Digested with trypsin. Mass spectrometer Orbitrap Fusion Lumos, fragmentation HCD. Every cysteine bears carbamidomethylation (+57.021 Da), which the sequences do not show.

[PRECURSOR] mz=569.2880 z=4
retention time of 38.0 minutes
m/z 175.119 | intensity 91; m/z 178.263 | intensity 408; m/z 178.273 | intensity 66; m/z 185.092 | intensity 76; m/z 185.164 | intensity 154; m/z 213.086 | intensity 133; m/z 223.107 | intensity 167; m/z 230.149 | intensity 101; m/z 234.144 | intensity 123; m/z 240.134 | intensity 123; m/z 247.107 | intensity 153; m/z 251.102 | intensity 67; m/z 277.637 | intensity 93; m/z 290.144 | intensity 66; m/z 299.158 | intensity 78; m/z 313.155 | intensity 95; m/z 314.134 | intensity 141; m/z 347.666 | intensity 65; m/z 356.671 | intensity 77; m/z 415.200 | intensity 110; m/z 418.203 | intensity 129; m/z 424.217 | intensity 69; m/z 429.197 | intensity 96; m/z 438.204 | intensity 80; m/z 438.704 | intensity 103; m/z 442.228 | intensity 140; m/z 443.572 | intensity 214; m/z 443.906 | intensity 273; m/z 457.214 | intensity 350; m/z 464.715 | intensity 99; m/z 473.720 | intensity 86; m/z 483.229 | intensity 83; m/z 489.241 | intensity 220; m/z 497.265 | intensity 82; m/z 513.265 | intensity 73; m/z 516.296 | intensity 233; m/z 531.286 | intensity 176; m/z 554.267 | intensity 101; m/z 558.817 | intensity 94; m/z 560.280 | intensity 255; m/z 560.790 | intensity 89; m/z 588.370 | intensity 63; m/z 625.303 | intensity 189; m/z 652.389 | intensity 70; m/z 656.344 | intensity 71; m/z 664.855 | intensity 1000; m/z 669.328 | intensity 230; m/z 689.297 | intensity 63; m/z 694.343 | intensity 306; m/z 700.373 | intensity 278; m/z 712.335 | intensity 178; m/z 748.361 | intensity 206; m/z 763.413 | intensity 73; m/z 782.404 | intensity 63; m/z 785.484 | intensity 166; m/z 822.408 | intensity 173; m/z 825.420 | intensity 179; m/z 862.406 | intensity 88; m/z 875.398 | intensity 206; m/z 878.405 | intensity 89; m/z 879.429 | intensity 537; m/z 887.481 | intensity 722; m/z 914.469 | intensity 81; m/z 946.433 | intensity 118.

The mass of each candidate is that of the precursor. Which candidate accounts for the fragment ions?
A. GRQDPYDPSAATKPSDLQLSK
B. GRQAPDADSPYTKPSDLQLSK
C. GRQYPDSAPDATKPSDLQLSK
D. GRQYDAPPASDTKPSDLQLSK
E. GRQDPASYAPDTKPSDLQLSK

E, peptide GRQDPASYAPDTKPSDLQLSK.

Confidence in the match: 0.99
Peak assignments:
- y12^2, 664.855
- y8, 887.481
- b4, 457.214
- y13^2, 700.373
- y12^3 13C, 443.906
- y12^3, 443.572
- b8, 875.398
- b6, 625.303
- y15^2, 825.420
- b7, 712.335
- internal SY-CO, 223.107
- internal PDT, 314.134
- internal PDTK, 442.228
- internal DP, 213.086
- y2, 234.144
- b9, 946.433
- internal TK, 230.149
- b5, 554.267
- b9-H2O^2, 464.715
- b8-H2O^2, 429.197
- b6^2, 313.155
- y10^2, 558.817
- b5^2, 277.637
- b9^2, 473.720
- b8^2, 438.204
- b7^2, 356.671
- internal PS, 185.092
- y12-NH3^2, 656.344
- internal SY, 251.102
- b7-H2O^2, 347.666
- y5, 588.370